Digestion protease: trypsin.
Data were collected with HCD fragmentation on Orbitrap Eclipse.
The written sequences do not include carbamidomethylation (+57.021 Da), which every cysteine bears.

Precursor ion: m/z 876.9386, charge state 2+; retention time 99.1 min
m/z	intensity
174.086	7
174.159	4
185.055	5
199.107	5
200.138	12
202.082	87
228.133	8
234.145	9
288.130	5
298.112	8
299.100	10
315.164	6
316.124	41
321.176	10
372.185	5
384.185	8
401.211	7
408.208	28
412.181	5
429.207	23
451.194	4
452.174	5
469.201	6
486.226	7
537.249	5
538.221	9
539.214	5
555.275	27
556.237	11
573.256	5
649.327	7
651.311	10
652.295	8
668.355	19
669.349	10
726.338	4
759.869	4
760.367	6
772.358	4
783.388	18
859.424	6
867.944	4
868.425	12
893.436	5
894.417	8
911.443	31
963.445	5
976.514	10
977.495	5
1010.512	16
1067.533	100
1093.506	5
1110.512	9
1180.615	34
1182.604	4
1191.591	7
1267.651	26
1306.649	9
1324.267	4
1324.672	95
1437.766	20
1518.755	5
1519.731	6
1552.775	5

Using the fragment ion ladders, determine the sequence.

The precursor m/z of 876.9386 at charge 2+ translates to a neutral mass of 1751.863 Da.

y series | from C-terminus | start H2O + H+ (19.018):
y2 234.145: +215.127 = tentatively K + S, order unknown
y3 321.176: +87.031 = S
y4 408.208: +87.032 = S
y5 555.275: +147.067 = F
y6 668.355: +113.080 = L/I
y7 783.388: +115.033 = D
y8 911.443: +128.055 = Q
y9 1010.512: +99.069 = V
y10 1067.533: +57.021 = G
y11 1180.615: +113.082 = L/I
y12 1267.651: +87.036 = S
y13 1324.672: +57.021 = G
y14 1437.766: +113.094 = L/I
From the final y ion to the full peptide (MH+): 315.10 = tentatively E + W, order unknown

b series, N-terminal end first, starting from the mass of a proton (1.007):
b2 202.082: +201.075 = tentatively N + S, order unknown
b3 316.124: +114.042 = N
b4 429.207: +113.083 = L/I
b5 486.226: +57.019 = G
b6 573.256: +87.030 = S
b ion 1519.731: +946.475 = residues not identified by this step
Delta mass, final b ion to full peptide (MH+ minus water): 215.13 = tentatively K + S, order unknown

Putting the steps together: [gap 201.075]NLGSLGVQDLFSS[gap 215.127]. This is not a full sequence. L stands for leucine or isoleucine, which have the same mass.

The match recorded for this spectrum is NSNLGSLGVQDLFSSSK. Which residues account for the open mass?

201.075: NS, 201.075 by calculation
215.127: SK, 215.127 by calculation
Whole peptide: calculated 1751.869 Da, measured 1751.863.

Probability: 0.99
Identified fragments:
mz,ion
174.086,a2
185.055,b2-NH3
200.138,int. NL-CO
202.082,b2
228.133,int. NL
234.145,y2
288.130,a3
298.112,b3-H2O
299.100,b3-NH3
315.164,int. SNL
316.124,b3
321.176,y3
372.185,int. SNLG
401.211,a4
408.208,y4
412.181,b4-NH3
429.207,b4
469.201,b5-NH3
486.226,b5
555.275,y5
556.237,b6-NH3
573.256,b6
668.355,y6
726.338,b8-NH3
783.388,y7
868.425,prec-NH3^2
893.436,y8-H2O
894.417,y8-NH3
911.443,y8
1010.512,y9
1067.533,y10
1180.615,y11
1267.651,y12
1306.649,y13-H2O
1324.672,y13
1437.766,y14
1519.731,b15